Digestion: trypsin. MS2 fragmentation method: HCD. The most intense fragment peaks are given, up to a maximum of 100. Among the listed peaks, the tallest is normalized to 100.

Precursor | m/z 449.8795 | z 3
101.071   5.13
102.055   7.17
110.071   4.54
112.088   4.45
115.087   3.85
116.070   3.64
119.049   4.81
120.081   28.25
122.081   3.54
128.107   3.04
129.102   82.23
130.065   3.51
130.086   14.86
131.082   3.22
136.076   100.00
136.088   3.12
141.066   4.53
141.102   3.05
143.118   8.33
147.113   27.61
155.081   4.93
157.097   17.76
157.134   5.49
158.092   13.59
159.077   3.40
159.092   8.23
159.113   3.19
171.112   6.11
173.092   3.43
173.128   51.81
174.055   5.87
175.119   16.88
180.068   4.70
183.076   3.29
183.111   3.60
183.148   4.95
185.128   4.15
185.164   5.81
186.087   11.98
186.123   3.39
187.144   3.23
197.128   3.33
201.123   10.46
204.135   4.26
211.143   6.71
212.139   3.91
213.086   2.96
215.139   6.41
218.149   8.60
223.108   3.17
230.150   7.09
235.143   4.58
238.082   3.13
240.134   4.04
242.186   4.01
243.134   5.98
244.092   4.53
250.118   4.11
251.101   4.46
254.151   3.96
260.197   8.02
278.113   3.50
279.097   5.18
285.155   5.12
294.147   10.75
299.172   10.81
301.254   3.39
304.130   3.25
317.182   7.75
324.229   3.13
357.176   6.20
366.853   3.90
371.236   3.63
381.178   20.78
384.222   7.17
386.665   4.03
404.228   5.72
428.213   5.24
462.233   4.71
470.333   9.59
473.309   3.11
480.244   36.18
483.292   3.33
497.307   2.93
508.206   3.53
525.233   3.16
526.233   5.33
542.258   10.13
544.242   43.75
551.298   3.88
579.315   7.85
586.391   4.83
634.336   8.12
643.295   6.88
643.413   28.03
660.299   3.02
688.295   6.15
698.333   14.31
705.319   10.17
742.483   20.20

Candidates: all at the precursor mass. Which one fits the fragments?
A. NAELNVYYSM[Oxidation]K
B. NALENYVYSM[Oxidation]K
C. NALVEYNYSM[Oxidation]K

B

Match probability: 99%
Peak identities: 102.055 imm(E); 129.102 y1-H2O; 130.086 y1-NH3; 136.076 imm(Y); 147.113 y1; 158.092 a2; 186.087 b2; 230.150 y2-CH4SO; 294.147 y2; 299.172 b3; 317.182 y3-CH4SO; 357.176 internal LEN; 381.178 y3; 428.213 b4; 480.244 y4-CH4SO; 525.233 y8 2+; 526.233 y4-H2O; 542.258 b5; 544.242 y4; 579.315 y5-CH4SO; 688.295 b6-NH3; 705.319 b6